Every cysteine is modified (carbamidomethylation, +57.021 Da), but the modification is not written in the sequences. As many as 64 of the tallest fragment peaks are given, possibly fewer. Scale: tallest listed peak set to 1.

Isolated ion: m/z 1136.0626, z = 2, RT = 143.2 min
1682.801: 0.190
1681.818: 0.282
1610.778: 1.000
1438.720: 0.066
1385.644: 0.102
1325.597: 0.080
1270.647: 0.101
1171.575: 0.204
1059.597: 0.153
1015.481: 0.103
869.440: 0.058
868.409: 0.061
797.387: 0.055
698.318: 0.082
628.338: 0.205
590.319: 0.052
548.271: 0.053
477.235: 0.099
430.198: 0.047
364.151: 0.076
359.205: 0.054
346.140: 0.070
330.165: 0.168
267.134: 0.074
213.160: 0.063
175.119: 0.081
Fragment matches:
y1+ +R: 175.119
y3+ +PS: 359.205
y8+: 868.409
y9+ +F: 1015.481
y11+ +GV: 1171.575
y12+ +V: 1270.647
y15+ +PQD: 1610.778
y16+ +A: 1681.818
b3+ +FSE: 364.151
b4+ +L: 477.235
b5+ +L: 590.319
y15-NH3++: 797.387
b3-H2O+: 346.140
b8-NH3+: 869.440
int. SEL: 330.165
Rank 1: FSELLAPQDVGVFYGSTTPSR
Match confidence: almost certain, 99%
Competing matches: -
Molecular formula: C103H155N25O33 | Calculated mass: 2270.1219 Da | Share of listed intensity explained: 69% | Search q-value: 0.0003 | Protein match: Period circadian protein homolog 1 (Per1, O35973) | Location: 254-274 | Taxon: Mus musculus | Residues whose order the peaks leave open: F1-E3, P7-D9, G11-V12, Y14-T18, P19-S20

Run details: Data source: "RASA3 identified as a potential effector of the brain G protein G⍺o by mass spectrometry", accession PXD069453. The sample was taken from Mus musculus. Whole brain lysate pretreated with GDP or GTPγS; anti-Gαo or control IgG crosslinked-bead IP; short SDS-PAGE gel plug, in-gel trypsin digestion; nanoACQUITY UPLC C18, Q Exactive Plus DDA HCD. Sample conditions: material: whole brain lysate immunoprecipitate; treatment: control IgG IP; extract: gel plug in-gel tryptic digest. The peptides result from digestion with trypsin. Spectra were acquired on Q Exactive Plus.